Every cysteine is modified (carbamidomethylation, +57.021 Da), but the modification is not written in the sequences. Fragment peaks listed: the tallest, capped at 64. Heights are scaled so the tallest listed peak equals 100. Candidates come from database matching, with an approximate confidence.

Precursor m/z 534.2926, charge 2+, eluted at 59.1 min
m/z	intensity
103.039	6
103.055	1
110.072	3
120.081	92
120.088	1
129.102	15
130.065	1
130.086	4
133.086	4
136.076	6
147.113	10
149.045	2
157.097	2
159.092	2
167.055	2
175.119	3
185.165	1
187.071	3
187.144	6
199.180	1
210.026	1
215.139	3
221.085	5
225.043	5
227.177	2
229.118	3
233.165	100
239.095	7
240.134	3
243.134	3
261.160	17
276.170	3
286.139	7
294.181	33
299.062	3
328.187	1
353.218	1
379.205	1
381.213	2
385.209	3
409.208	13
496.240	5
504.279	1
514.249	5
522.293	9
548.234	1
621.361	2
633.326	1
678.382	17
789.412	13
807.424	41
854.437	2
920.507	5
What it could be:
  FIEGVLDFK, probability 0.99
Mods: none; Formula: C52H78N10O14; Intensity explained: 83%; Backbone bonds with an ion: 8 of 8; Protein's organism: Felis catus; Order not fixed by the main ion series: none
Labelled peaks:
- 120.081: F immonium
- 129.102: y1-H2O
- 130.086: y1-NH3
- 147.113: y1
- 157.097: int. GV
- 187.071: int. EG
- 215.139: int. IE-CO
- 229.118: int. LD
- 233.165: a2
- 243.134: int. IE
- 261.160: b2
- 276.170: y2-H2O
- 286.139: int. EGV
- 294.181: y2
- 328.187: int. VLD
- 385.209: int. GVLD
- 409.208: y3
- 504.279: y4-H2O
- 522.293: y4
- 621.361: y5
- 678.382: y6
- 789.412: y7-H2O
- 807.424: y7
- 920.507: y8

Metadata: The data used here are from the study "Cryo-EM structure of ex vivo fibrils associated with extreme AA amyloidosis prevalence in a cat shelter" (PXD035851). Sampled organism(s): Felis catus. Sample conditions: strain: domestic short hair; material: kidney; health: AA amyloidosis with renal failure; setting: animal shelter. The enzyme used for digestion was trypsin. Mass spectrometer: Q Exactive. Fragmentation method: HCD.